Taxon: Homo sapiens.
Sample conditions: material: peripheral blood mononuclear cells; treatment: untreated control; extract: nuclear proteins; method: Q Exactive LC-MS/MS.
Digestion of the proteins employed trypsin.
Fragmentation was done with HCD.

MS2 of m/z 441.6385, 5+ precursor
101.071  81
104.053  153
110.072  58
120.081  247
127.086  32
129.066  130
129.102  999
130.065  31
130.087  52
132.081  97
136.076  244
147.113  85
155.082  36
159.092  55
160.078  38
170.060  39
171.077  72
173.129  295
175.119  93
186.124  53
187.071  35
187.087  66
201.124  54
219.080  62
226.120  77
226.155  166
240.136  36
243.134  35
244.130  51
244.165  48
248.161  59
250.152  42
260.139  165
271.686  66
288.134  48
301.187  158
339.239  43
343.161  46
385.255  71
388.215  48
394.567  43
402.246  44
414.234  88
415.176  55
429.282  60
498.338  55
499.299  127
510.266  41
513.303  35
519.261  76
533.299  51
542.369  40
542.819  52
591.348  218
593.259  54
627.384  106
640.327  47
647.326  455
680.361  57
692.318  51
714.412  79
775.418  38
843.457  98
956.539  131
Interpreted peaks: 147.113 [y1], 244.165 [y2], 301.187 [y3], 429.282 [y4], 542.369 [y5], 271.686 [y5^2], 714.412 [y7], 843.457 [y8], 956.539 [y9], 542.819 [y10^2], 591.348 [y11^2], 394.567 [y11^3], 414.234 [b4], 692.318 [b6], 129.102 [y1-18], 130.087 [y1-17], 226.155 [y2-18], 339.239 [internal PKL], 640.327 [internal PKLEGD], 104.053 [imm M], 136.076 [imm Y]
Ranked matches:
#1 VKGEYDMTVPKLEGDLKGPK | almost certain
Molecular formula: C98H162N24O31S | Calculated mass: 2203.1559 Da | Protein match: Neuroblast differentiation-associated protein AHNAK (AHNAK, Q09666) | Position in protein: 960-979 | Taxon: Homo sapiens | Observed mass: 2203.156 Da | Order not fixed by the main ion series: V1-E4, Y5-D6, M7-V9, G14-D15